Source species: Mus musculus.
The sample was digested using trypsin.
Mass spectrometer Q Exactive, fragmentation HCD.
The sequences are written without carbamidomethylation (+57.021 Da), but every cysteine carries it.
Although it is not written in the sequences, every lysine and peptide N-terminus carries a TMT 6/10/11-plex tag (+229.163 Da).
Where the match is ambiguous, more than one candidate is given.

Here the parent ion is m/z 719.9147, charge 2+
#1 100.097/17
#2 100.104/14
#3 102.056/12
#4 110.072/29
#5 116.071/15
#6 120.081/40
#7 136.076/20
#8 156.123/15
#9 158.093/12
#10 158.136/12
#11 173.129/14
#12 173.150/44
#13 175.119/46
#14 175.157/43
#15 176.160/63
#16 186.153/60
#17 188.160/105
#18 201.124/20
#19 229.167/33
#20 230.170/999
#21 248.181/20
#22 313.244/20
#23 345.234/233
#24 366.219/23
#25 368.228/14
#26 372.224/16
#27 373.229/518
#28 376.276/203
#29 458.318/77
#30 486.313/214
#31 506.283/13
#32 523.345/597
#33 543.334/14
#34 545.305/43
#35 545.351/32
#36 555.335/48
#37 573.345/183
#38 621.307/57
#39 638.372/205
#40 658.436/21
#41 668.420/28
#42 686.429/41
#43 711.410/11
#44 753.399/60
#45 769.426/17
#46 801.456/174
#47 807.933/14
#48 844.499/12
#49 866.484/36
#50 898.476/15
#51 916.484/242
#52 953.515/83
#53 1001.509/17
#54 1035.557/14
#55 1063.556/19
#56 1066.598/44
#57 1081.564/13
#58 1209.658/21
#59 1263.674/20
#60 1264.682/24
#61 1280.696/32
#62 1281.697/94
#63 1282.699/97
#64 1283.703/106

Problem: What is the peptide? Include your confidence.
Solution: E[Methyl]LSLDDFK - 0.90

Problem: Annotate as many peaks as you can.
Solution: 120.081: imm(F), 173.129: internal LS-CO, 201.124: internal LS, 230.170: tag ion, 345.234: a1+, 373.229: b1+, 376.276: y1+, 458.318: a2+, 486.313: b2+, 523.345: y2+, 545.351: a3+, 555.335: b3-H2O+, 573.345: b3+, 638.372: y3+, 658.436: a4+, 668.420: b4-H2O+, 686.429: b4+, 753.399: y4+, 801.456: b5+, 866.484: y5+, 898.476: b6-H2O+, 916.484: b6+, 953.515: y6+, 1035.557: a7+, 1063.556: b7+, 1066.598: y7+

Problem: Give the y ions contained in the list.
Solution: y1, y2, y3, y4, y5, y6 and y7.